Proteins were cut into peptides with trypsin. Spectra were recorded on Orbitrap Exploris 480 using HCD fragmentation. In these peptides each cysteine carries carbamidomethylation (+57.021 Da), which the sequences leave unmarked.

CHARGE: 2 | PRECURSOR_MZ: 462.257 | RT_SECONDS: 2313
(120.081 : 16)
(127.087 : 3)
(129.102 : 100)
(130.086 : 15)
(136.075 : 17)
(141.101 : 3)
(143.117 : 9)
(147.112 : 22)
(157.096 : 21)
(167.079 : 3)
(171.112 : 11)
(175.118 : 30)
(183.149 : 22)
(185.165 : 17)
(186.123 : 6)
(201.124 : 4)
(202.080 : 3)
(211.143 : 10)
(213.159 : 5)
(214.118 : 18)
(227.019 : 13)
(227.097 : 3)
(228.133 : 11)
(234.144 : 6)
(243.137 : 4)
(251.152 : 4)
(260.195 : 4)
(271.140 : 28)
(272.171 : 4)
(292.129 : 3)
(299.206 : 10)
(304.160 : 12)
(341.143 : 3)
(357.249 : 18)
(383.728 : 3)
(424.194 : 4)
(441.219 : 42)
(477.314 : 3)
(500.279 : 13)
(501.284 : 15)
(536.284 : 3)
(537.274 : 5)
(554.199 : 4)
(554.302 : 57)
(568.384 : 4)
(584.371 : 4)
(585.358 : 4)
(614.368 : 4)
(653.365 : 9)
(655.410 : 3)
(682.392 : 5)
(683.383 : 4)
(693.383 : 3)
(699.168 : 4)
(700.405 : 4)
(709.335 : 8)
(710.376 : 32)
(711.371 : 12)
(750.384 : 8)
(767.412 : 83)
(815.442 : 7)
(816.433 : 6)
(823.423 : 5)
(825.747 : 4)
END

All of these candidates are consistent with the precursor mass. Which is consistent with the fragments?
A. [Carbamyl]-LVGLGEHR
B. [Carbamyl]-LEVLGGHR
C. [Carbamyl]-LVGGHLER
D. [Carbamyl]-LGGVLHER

Option D, [Carbamyl]-LGGVLHER.

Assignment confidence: highly likely, 90%
Peak annotations:
175.118	y1
304.160	y2
441.219	y3
554.302	y4
653.365	y5
767.412	y7
157.096	b1
214.118	b2
271.140	b3
424.194	y3-NH3
537.274	y4-NH3
750.384	y7-NH3
129.102	a1
186.123	a2
185.165	int. VL-CO
213.159	int. VL